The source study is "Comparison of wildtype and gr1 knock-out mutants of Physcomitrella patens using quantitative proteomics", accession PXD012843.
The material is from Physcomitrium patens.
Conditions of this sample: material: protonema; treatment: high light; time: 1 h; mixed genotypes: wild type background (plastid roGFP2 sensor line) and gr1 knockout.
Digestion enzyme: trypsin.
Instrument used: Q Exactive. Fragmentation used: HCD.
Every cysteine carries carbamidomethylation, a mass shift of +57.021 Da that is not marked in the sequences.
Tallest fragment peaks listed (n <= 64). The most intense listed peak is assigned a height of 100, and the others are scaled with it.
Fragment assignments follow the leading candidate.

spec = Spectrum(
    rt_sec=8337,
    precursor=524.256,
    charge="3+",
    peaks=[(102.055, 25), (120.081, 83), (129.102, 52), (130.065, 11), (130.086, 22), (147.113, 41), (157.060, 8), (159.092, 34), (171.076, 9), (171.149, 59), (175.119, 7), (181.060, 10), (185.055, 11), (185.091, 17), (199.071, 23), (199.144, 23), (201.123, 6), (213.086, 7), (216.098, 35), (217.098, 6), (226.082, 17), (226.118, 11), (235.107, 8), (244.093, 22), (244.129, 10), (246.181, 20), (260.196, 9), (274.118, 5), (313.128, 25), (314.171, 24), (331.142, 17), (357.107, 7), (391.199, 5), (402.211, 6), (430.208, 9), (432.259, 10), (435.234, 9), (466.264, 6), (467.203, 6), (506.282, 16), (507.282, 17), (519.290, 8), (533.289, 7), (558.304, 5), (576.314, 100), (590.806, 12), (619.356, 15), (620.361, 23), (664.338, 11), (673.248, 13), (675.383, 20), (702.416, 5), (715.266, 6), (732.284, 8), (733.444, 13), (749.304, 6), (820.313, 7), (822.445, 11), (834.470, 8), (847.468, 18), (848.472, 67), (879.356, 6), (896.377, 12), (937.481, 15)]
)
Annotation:
* 147.113 = y1
* 246.181 = y2
* 432.259 = y3
* 519.290 = y4
* 576.314 = y5
* 675.383 = y6
* 822.445 = y7
* 937.481 = y8
* 533.289 = y9++
* 590.806 = y10++
* 664.338 = y11++
* 244.093 = b2
* 749.304 = b6
* 896.377 = b7
* 129.102 = y1-H2O
* 130.086 = y1-NH3
* 558.304 = y5-H2O
* 226.082 = b2-H2O
* 732.284 = b6-NH3
* 879.356 = b7-NH3
* 216.098 = a2
* 244.129 = int. DK
* 274.118 = int. SW
* 313.128 = int. GSW-H2O
* 331.142 = int. GSW
* 391.199 = int. FDK
* 430.208 = int. VGSW
* 102.055 = imm E
* 120.081 = imm F
* 159.092 = imm W
Sequence: NEFDKDFVGSWVK
Assignment confidence: 0.99
Mods: none | Formula: C73H103N17O22 | Calculated mass: 1569.7464 Da | Cleavages seen: 11 of 12 | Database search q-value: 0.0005 | Source protein: Carbonic anhydrase (LOC112284757, A0A2K1KBP3) | Location: 208-220 | Organism: Physcomitrium patens | Measured neutral mass: 1569.746 Da | Cleavage: one end was not made by the enzyme